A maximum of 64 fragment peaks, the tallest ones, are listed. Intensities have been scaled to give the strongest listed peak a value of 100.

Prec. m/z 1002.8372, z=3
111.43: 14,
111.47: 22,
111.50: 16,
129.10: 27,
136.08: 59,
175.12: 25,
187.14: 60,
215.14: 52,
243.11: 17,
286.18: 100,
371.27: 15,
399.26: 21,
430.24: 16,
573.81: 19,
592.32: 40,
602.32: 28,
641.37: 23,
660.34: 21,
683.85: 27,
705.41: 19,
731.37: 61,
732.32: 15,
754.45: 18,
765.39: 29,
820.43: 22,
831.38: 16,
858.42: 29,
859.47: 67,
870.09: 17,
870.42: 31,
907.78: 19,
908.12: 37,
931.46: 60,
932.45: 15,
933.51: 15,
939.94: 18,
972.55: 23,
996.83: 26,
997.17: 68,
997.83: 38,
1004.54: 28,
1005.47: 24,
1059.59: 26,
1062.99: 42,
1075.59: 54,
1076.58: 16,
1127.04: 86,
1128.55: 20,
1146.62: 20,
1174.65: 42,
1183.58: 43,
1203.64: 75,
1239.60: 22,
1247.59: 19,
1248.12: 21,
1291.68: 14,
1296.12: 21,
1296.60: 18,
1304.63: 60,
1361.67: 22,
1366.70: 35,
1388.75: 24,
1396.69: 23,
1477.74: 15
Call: TLAINQIKDMYGEYYGSSIKANELER, probability 99%
Modifications: none
Elemental formula: C132H208N34O44S
Monoisotopic mass: 3005.4804 Da
Precursor mass error: +3.1 ppm
Explained intensity: 72%
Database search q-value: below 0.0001
Source protein: Protein G-related albumin-binding (GA) module domain-containing protein (MMP0234, Q6M0N6)
Residues: 117-142
Neutral mass: 3005.490 Da
Identified fragments: 136.08 imm. Y, 175.12 y1, 187.14 a2, 215.14 b2, 243.11 NQ internal, 286.18 b3, 371.27 a4, 399.26 b4, 430.24 y7++, 573.81 y10++, 602.32 y11++, 641.37 b6, 660.34 y5, 683.85 y12++, 731.37 y6, 754.45 b7, 765.39 y13++, 858.42 y15++, 859.47 y7, 907.78 y23+++, 908.12 y23+++ 13C, 931.46 y24+++, 939.94 y16++, 972.55 y8, 996.83 precursor-H2O+++, 997.17 precursor-NH3+++, 1005.47 y17++, 1059.59 y9, 1062.99 y18++, 1127.04 y19++, 1146.62 y10, 1183.58 y20++, 1203.64 y11, 1247.59 y21++, 1291.68 b11, 1296.12 y22-NH3++, 1304.63 y22++, 1366.70 y12, 1396.69 y24++, 1477.74 b13

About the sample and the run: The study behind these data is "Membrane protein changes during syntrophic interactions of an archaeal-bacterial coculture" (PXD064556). Species listed for the study: Nitratidesulfovibrio vulgaris str. Hildenborough and Methanococcus maripaludis S2. Digest: trypsin. Instrument and fragmentation method: Orbitrap Exploris 480, HCD.